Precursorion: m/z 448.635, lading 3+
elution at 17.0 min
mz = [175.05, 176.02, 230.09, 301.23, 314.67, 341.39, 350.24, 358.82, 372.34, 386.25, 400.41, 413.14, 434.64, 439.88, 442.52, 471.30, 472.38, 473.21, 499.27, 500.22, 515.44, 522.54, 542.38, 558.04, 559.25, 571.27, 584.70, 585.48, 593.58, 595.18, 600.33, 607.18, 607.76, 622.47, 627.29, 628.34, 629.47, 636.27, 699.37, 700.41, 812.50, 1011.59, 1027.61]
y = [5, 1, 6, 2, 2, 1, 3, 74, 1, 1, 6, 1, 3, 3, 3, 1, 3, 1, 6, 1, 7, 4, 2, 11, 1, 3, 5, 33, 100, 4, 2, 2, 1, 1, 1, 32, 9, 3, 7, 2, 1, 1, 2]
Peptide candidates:
#1 [TMT6plex]-AVVEALK[TMT6plex]R - 99%
Modified residues: a TMT 6/10/11-plex tag on the N-terminus and a TMT 6/10/11-plex tag on K7
Calculated monoisotopic mass: 1342.8702 Da
Matched intensity: 50%
Cleavages seen: 6 of 7
From protein: Dihydrolipoyllysine-residue succinyltransferase component of 2-oxoglutarate dehydrogenase complex (sucB, P0AFG7)
Species: Escherichia coli
Measured neutral mass: 1342.883 Da
Residues whose order the peaks leave open: none
Explained peaks: 175.05 is y1, 301.23 is b1, 314.67 is b4²⁺, 358.82 is y4²⁺, 499.27 is b3, 500.22 is b3 13C, 522.54 is y7²⁺, 585.48 is b7²⁺, 628.34 is b4, 629.47 is b4 13C, 699.37 is b5, 700.41 is b5 13C, 812.50 is b6

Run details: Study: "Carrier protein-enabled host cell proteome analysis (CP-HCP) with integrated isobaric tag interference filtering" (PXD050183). Taxon: Escherichia coli. Sample details: strain: DH5-alpha; material: cell lysate digest; medium: LB broth. Digestion of the proteins employed trypsin. Acquisition details: instrument Orbitrap Fusion, fragmentation CID. Fragment masses are of low resolution, good to about 0.5 m/z.